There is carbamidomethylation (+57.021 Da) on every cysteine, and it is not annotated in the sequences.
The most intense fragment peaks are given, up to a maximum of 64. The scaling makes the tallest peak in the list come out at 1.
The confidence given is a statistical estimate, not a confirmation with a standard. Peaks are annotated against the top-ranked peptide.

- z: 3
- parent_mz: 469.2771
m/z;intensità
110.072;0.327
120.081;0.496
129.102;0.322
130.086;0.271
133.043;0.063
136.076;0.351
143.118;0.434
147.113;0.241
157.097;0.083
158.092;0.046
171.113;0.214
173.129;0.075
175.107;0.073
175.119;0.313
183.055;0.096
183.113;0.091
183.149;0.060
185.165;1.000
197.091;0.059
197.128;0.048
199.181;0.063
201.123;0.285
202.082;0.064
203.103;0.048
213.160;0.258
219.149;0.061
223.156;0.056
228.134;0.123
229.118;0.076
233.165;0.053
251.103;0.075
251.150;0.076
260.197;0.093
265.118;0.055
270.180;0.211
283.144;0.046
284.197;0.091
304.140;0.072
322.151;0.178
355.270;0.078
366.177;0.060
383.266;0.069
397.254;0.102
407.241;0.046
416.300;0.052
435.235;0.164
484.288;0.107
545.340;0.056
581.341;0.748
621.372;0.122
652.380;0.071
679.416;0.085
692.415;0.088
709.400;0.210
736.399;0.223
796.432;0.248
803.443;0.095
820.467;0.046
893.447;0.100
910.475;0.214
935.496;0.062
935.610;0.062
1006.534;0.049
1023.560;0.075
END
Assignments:
147.113 y1 +K
260.197 y2 +I
397.254 y3 +H
484.288 y4 +S
581.341 y5 +P
652.380 y6 +A
709.400 y7 +G
796.432 y8 +S
910.475 y9 +N
1023.560 y10 +L
213.160 b2 +LV
270.180 b3 +G
383.266 b4 +I
129.102 y1-H2O
130.086 y1-NH3
893.447 y9-NH3
1006.534 y10-NH3
679.416 b7-H2O
185.165 a2
355.270 a4
143.118 internal GI-CO
157.097 internal VG
171.113 internal GI
202.082 internal NS
223.156 internal HI-CO
228.134 internal LN
251.150 internal HI
284.197 internal GIL
304.140 internal PSH-H2O
322.151 internal PSH
435.235 internal PSHI
110.072 immonium H
Call: LVGILNSGAPSHIK (secure, 99%)
Modified residues: none | Elemental formula: C63H108N18O18 | Monoisotopic mass: 1404.8089 Da | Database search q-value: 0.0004 | Observed mass: 1404.809 Da | Order not fixed by the main ion series: L1-V2

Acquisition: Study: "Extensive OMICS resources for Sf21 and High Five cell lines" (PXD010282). Species listed for the study: Spodoptera frugiperda and Trichoplusia ni. The sample: strain: Sf21; material: cells; extract: tryptic peptides, high pH reversed-phase prefractionated; method: MaxQuant Andromeda peak list, HCD FTMS. Proteins were digested with trypsin. These are deconvoluted peaks, so an ion of higher charge, the precursor included, can appear at its 1+ m/z.